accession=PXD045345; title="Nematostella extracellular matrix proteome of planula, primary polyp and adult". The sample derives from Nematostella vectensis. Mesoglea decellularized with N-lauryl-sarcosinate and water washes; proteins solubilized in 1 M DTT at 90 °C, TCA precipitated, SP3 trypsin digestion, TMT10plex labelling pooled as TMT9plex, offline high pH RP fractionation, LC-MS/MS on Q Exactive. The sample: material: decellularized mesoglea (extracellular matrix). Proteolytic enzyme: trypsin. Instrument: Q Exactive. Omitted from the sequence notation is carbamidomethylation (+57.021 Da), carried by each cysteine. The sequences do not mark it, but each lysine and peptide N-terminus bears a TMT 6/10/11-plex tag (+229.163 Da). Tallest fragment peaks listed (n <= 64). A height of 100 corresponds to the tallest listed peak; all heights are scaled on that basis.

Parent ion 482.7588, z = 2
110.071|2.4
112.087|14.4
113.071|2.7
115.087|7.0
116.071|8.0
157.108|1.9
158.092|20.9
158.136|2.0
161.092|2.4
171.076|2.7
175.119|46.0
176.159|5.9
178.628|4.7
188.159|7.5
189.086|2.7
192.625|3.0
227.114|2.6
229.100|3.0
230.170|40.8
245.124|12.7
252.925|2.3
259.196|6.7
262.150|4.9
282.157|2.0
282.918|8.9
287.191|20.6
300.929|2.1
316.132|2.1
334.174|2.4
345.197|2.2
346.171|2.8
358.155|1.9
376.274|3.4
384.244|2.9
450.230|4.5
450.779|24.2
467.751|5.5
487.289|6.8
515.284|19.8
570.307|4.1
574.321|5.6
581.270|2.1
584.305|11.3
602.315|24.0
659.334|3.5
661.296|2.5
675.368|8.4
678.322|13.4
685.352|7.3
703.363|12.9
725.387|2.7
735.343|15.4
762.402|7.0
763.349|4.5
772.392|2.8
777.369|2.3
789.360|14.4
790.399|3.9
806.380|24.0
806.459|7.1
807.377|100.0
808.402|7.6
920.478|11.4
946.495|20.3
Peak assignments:
* 175.119 = y1 +R
* 262.150 = y2 +S
* 450.230 = y4 +ST
* 581.270 = y5 +M
* 678.322 = y6 +P
* 287.191 = b1 +G
* 384.244 = b2 +P
* 515.284 = b3 +M
* 602.315 = b4 +S
* 703.363 = b5 +T
* 790.399 = b6 +S
* 157.108 = y1-18
* 158.092 = y1-17
* 245.124 = y2-17
* 346.171 = y3-17
* 661.296 = y6-17
* 584.305 = b4-18
* 685.352 = b5-18
* 772.392 = b6-18
* 259.196 = a1
* 487.289 = a3
* 574.321 = a4
* 675.368 = a5
* 762.402 = a6
* 316.132 = internal-PMS
* 112.087 = Imm-R-17
* 230.170 = whole tag
Proposed peptide: GPMSTSR
Estimated probability: 99%
Lower-ranked matches: none in contention
PTMs: only the fixed ones | Elemental formula: C36[13C]4H70N11[15N]O13S | Calculated mass: 963.5011 Da | Share of listed intensity explained: 48% | Observed mass: 963.503 Da